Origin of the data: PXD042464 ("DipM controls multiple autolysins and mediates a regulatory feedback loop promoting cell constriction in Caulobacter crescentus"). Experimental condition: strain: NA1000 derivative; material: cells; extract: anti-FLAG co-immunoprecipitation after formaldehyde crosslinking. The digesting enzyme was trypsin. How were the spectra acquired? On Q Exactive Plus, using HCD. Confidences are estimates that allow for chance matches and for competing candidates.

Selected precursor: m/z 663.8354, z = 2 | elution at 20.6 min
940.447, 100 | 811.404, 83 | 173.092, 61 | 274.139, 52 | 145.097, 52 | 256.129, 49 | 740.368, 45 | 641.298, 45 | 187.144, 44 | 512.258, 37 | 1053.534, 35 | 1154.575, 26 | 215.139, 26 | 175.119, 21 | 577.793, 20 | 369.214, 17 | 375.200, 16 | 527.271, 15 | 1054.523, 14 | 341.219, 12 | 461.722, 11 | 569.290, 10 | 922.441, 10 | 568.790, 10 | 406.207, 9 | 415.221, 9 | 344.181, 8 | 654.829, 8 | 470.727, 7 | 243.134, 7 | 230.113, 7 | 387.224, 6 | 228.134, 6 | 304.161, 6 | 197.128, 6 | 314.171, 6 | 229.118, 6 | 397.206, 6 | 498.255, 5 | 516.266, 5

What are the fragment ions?
145.097: a2, 173.092: b2, 175.119: y1, 187.144: int TL-CO, 197.128: int TL-H2O, 215.139: int TL, 229.118: int VE, 243.134: int LE, 256.129: b3-H2O, 274.139: b3, 304.161: y2, 314.171: int LEA, 344.181: int TLE, 369.214: b4-H2O, 375.200: y3, 387.224: b4, 406.207: y7++, 415.221: int ATLE, 461.722: y8-H2O++, 470.727: y8++, 498.255: b5-H2O, 512.258: y4, 516.266: b5, 527.271: y9++, 568.790: y10-H2O++, 569.290: b6-H2O, 577.793: y10++, 641.298: y5, 654.829: prec-H2O++, 740.368: y6, 811.404: y7, 922.441: y8-H2O, 940.447: y8, 1053.534: y9, 1154.575: y10

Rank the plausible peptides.
- TATLEAVEHAER (confidence 0.99)

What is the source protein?
DUF883 domain-containing protein (CCNA_03674, A0A0H3CC69), residues 16 to 27.

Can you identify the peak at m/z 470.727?
m/z 470.727 is identified as y8++, representing the last 8 residues (EAVEHAER), charge 2+.